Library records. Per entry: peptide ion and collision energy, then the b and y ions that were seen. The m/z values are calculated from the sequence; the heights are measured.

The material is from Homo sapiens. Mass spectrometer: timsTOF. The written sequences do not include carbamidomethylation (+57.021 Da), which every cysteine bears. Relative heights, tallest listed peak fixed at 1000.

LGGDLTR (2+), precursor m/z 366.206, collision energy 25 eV
276.167 (760) y2
343.161 (246) b4
456.245 (225) b5
504.278 (500) y4
618.321 (1000) y6

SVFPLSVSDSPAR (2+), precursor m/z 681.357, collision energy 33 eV
246.156 (233) y2
334.176 (467) b3
430.241 (600) y4
431.229 (500) b4
544.313 (353) b5
545.268 (780) y5
631.345 (487) b6
632.300 (793) y6
731.368 (553) y7
818.400 (600) y8
931.484 (807) y9
932.472 (313) b9
1028.537 (1000) y10
1175.605 (447) y11

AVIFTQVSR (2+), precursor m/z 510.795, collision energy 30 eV
262.151 (111) y2
284.197 (67) b3
361.219 (85) y3
431.265 (106) b4
489.278 (120) y4
532.313 (90) b5
590.326 (466) y5
660.372 (69) b6
737.394 (1000) y6
850.478 (178) y7
949.547 (63) y8

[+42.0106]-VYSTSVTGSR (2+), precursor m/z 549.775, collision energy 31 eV
305.150 (274) b2
319.172 (157) y3
392.182 (161) b3
420.220 (205) y4
519.289 (375) y5
606.321 (411) y6
707.368 (379) y7
780.377 (78) b7
794.400 (1000) y8
924.431 (147) b9
957.464 (144) y9

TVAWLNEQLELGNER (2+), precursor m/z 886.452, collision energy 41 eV
272.160 (502) b3
418.204 (196) y3
458.240 (643) b4
475.226 (1000) y4
571.324 (201) b5
588.310 (804) y5
685.367 (312) b6
717.353 (528) y6
814.409 (452) b7
830.437 (271) y7
942.468 (176) b8
958.495 (292) y8
1055.552 (271) b9
1087.538 (522) y9
1184.595 (171) b10
1201.581 (578) y10
1297.679 (231) b11
1314.665 (533) y11
1354.700 (176) b12
1571.781 (196) y13

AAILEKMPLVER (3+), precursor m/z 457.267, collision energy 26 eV
256.166 (178) b3
436.755 (274) y7(2+)
501.276 (283) y8(2+)
557.818 (1000) y9(2+)
598.341 (210) b11(2+)
613.367 (521) y5
614.360 (553) y10(2+)
649.879 (370) y11(2+)
1001.545 (448) y8

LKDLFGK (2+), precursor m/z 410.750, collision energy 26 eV
204.134 (258) y2
351.203 (392) y3
357.213 (206) b3
464.287 (160) y4
470.297 (228) b4
579.314 (1000) y5
707.409 (464) y6

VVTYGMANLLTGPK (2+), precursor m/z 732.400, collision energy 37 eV
199.144 (49) b2
244.166 (83) y2
300.192 (225) b3
301.187 (110) y3
402.235 (180) y4
463.255 (65) b4
515.319 (225) y5
520.277 (168) b5
628.403 (158) y6
651.317 (208) b6
722.354 (134) b7
742.446 (100) y7
813.483 (561) y8
836.397 (42) b8
944.523 (207) y9
949.481 (37) b9
1001.545 (1000) y10
1163.613 (45) b11
1164.608 (169) y11
1265.656 (61) y12
1364.724 (22) y13

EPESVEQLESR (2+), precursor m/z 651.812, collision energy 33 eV
262.151 (708) y2
391.194 (455) y3
443.177 (373) b4
504.278 (330) y4
542.246 (335) b5
632.336 (182) y5
671.288 (306) b6
761.379 (636) y6
860.447 (187) y7
912.431 (302) b8
947.479 (1000) y8
1041.474 (364) b9
1076.522 (359) y9

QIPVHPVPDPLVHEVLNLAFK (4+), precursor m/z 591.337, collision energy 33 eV
294.181 (502) y2
339.203 (488) b3
365.218 (309) y3
478.302 (256) y4
492.269 (623) b9(2+)
535.803 (609) y9(2+)
585.338 (478) y10(2+)
592.345 (261) y5
690.406 (1000) y12(2+)
747.919 (314) y13(2+)
771.451 (362) b7
796.446 (237) y14(2+)
804.498 (300) y7
894.506 (783) y16(2+)
933.540 (947) y8
1070.599 (222) y9
1169.668 (237) y10
1379.805 (140) y12

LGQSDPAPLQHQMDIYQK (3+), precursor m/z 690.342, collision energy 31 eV
275.171 (30) y2
299.171 (119) b3
386.203 (52) b4
399.197 (31) y6(2+)
438.235 (56) y3
463.226 (29) y7(2+)
501.230 (387) b5
531.755 (48) y8(2+)
551.319 (81) y4
572.791 (18) b11(2+)
595.785 (40) y9(2+)
598.283 (27) b6
636.820 (21) b12(2+)
652.327 (62) y10(2+)
666.346 (31) y5
669.320 (25) b7
700.853 (399) y11(2+)
702.340 (15) b13(2+)
736.372 (93) y12(2+)
759.854 (41) b14(2+)
766.373 (14) b8
784.898 (1000) y13(2+)
797.386 (49) y6
816.396 (18) b15(2+)
842.412 (173) y14(2+)
879.457 (17) b9
885.928 (445) y15(2+)
897.928 (9) b16(2+)
925.445 (62) y7
949.957 (39) y16(2+)
961.957 (14) b17(2+)
978.468 (198) y17(2+)
1007.516 (9) b10
1062.504 (52) y8
1144.575 (10) b11
1190.562 (29) y9
1272.633 (7) b12
1303.646 (9) y10
1400.699 (31) y11
1403.674 (8) b13
1471.736 (10) y12
1518.701 (11) b14
1568.789 (8) y13
1683.816 (8) y14